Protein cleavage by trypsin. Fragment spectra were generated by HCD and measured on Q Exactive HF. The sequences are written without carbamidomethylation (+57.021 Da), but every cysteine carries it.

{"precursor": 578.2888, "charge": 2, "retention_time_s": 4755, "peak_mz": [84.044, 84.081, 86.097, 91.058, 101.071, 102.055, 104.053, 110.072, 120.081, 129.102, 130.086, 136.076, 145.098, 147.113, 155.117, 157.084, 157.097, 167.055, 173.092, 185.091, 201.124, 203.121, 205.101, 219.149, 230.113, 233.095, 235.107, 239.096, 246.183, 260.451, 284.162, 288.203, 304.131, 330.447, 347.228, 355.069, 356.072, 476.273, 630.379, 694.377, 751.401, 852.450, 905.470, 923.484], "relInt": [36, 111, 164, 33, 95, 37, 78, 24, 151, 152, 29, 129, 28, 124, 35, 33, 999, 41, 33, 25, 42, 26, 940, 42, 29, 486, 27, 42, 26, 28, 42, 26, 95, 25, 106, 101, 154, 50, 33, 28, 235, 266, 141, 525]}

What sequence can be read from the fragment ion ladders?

For the precursor at m/z 578.2888 in charge state 2+, the neutral mass is 1154.563 Da.

For the y series, read from the C-terminus and start from water plus a proton (19.018):
y1 147.113: +128.095 = K
y2 246.183: +99.070 = V
y3 347.228: +101.045 = T
y4 476.273: +129.045 = E
y6 694.377: +218.104 = maybe A + F; order not shown
y7 751.401: +57.024 = G
y8 852.450: +101.049 = T
y9 923.484: +71.034 = A
Delta mass, final y ion to intact peptide (MH+): 232.09 = maybe M + T; order not shown

From a start of one proton (1.007), the b ions read from the N-terminal end:
b2 233.095: +232.088 = maybe M + T; order not shown
b3 304.131: +71.036 = A

These singly charged ions give only part of the sequence: [232.088 Da]ATG[218.104 Da]ETVK.

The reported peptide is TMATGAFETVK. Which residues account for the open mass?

TM weighs 232.088, for the gap of 232.088.
AF weighs 218.106, for the gap of 218.104.
Its calculated mass is 1154.564 Da, and the precursor gives 1154.563.

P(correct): 0.99
Fragment matches:
84.044,imm(E-H2O)
84.081,imm(K-NH3)
102.055,imm(E)
104.053,imm(M)
120.081,imm(F)
129.102,y1-H2O
130.086,y1-NH3
145.098,int(AT-CO)
147.113,y1
173.092,int(AT)
201.124,int(TV)
205.101,a2
230.113,int(ATG)
233.095,b2
246.183,y2
304.131,b3
347.228,y3
476.273,y4
694.377,y6
751.401,y7
852.450,y8
905.470,y9-H2O
923.484,y9